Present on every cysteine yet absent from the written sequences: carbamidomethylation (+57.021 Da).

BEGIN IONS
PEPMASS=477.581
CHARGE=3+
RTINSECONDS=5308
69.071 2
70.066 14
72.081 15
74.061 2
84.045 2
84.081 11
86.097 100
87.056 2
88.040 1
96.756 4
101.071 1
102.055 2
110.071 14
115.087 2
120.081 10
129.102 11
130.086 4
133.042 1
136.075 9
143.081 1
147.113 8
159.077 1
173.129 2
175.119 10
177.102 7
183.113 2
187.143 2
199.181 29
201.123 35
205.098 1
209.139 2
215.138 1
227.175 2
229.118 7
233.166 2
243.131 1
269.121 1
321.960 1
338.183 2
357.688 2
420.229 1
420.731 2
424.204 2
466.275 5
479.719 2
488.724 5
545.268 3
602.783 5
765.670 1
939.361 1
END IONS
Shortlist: {"LIDIEDEHKYR": "99%"}
Elemental formula: C63H99N17O21
Matched intensity: 71%
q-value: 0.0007
Measured neutral mass: 1429.721 Da
Residues whose order the peaks leave open: D6-H8
Assignments:
m/z 84.05: Imm-E-18
m/z 84.08: Imm-K-17
m/z 86.10: Imm-L/I
m/z 88.04: Imm-D
m/z 102.06: Imm-E
m/z 110.07: Imm-H
m/z 136.08: Imm-Y
m/z 175.12: y1
m/z 199.18: a2
m/z 201.12: ID-28 internal
m/z 215.14: IE-28 internal
m/z 227.18: b2
m/z 229.12: ID internal
m/z 243.13: IE internal
m/z 338.18: y2
m/z 357.69: y5-18(2+)
m/z 424.20: y6(2+)
m/z 466.28: y3
m/z 479.72: y7-18(2+)
m/z 488.72: y7(2+)
m/z 545.27: y8(2+)
m/z 602.78: y9(2+)

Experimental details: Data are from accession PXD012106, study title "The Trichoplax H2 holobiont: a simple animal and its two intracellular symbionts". The sample analysed here came from Trichoplax sp. H2. The sample: material: whole animals. Digestion: trypsin. For these measurements the instrument was Q Exactive and fragmentation was done by HCD.